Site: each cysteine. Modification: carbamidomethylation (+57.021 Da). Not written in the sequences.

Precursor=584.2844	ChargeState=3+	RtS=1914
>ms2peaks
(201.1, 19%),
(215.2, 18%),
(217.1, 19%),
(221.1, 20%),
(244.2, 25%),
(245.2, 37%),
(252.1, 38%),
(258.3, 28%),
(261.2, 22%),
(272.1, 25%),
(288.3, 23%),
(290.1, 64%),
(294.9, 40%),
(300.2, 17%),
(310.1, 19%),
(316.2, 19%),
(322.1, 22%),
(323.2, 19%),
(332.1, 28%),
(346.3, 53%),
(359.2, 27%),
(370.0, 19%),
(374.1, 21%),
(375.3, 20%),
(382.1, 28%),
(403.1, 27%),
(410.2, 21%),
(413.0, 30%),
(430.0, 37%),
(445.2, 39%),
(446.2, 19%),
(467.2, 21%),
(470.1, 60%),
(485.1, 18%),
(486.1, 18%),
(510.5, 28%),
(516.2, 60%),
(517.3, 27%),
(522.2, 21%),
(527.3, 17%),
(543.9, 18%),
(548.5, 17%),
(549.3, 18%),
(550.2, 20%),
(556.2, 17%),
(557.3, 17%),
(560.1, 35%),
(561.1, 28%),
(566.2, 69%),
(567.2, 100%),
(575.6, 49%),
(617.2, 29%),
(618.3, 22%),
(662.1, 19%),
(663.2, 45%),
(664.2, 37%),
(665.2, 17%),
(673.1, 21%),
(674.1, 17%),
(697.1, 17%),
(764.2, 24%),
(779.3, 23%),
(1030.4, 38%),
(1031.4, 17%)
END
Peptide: AGDDEREITFTAVGNR
How sure: 99%
Elemental formula: C72H115N23O28 | Theoretical neutral mass: 1749.8282 Da | Bond coverage: 7 of 15 | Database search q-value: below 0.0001 | Protein: tRNA threonylcarbamoyladenosine biosynthesis protein TsaE (tsaE, O05515) | Order taken from the database: A1-D3, E5-T9, G14-R16
Peak annotations: 346.3 -> y3 | 445.2 -> y4 | 516.2 -> y5 | 617.2 -> y6 | 764.2 -> y7 | 697.1 -> y12(2+) | 244.2 -> b3 | 359.2 -> b4 | 272.1 -> y2-NH3 | 470.1 -> b5-H2O | 517.3 -> y5+i

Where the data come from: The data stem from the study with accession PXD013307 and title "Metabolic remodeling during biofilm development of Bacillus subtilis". The sample under study is from Bacillus subtilis subsp. subtilis NCIB 3610 = ATCC 6051 = DSM 10. Sample details: strain: NCIB 3610; material: pellicle biofilm cells; time: 32 h. The enzyme used for digestion was trypsin. Fragmentation mode: HCD. Low-resolution MS/MS; allow 0.5 m/z on fragment masses.